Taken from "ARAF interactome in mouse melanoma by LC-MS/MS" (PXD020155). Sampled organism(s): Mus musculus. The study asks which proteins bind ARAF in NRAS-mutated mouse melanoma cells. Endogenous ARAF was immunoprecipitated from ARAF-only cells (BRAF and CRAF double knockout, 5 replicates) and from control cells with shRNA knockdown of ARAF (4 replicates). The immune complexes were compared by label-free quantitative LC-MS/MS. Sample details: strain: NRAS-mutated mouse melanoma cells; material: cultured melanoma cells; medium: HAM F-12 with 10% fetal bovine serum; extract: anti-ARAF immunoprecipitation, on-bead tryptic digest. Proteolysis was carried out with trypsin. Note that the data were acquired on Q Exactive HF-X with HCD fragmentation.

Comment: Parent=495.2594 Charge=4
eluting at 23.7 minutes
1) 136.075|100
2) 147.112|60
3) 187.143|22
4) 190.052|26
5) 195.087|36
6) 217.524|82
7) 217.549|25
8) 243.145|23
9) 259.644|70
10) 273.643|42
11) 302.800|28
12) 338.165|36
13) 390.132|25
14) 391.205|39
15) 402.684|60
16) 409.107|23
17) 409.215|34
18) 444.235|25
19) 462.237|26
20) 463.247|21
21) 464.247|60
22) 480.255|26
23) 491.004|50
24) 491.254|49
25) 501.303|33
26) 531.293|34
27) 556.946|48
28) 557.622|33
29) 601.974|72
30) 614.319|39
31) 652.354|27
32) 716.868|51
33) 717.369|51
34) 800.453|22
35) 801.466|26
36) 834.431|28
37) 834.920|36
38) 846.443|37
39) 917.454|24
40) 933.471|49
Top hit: HGLTHEELKSPREPGYK
Match confidence: very strong
Other candidates: none found
PTMs: none
Chemical formula: C87H136N26O27
Calculated mass: 1977.0068 Da
Backbone bonds with an ion: 13 of 16
Protein: Thyroid hormone receptor-associated protein 3 (Thrap3, Q569Z6)
Location: 686-702
Organism: Mus musculus
Precursor neutral mass: 1977.008 Da
Residues the ladder does not order: P11-E13, P14-G15
Peak identities:
136.075: Imm-Y
147.112: y1
195.087: b2
273.643: b5++
338.165: b6++
391.205: b4-H2O
402.684: b7++
409.215: b4
464.247: y4
480.255: internal-PREP
491.004: parent-NH3++++
491.254: parent-NH3++++ isotope
531.293: y9++
556.946: b15+++
557.622: y14+++
614.319: y16+++
652.354: y11++
716.868: y12++
717.369: y12++ isotope
834.920: b15++
846.443: y7
917.454: b8
933.471: y8